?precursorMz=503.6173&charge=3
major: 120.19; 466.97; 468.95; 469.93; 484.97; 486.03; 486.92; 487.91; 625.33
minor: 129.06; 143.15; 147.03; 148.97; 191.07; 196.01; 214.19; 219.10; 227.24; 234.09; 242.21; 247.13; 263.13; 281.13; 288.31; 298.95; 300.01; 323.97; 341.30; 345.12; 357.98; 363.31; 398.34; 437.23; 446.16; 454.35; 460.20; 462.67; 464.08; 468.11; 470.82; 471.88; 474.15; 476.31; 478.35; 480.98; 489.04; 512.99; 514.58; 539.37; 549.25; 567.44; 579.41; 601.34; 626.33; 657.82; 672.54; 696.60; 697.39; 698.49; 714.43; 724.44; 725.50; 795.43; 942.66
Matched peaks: 363.31 (y3), 478.35 (y4), 625.33 (y5), 724.44 (y6), 795.43 (y7), 942.66 (y8), 242.21 (b2), 341.30 (b3), 454.35 (b4), 567.44 (b5), 714.43 (b6), 214.19 (a2), 120.19 (imm(F)), 626.33 (y5 13C), 725.50 (y6 13C)
Likeliest peptide: QIVLLFAVFDESK
Reliability: 0.99
Molecular formula: C72H113N15O20
Intensity explained: 19%
Bonds covered: 9 of 12
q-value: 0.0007
Protein: Coagulation factor V (F5, P12259)
Residues: 210-222
Protein's organism: Homo sapiens
Precursor neutral mass: 1507.830 Da
Order not fixed by the main ion series: Q1-I2, E11-K13

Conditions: The sample analysed here came from Homo sapiens. The sample: material: neuron-derived exosomes from blood plasma; extract: L1CAM immunocapture, S-trap tryptic digest. The digestion used trypsin. MS2 spectra: HCD, acquired on Orbitrap Fusion. Expect fragment mass errors of up to 0.5 m/z.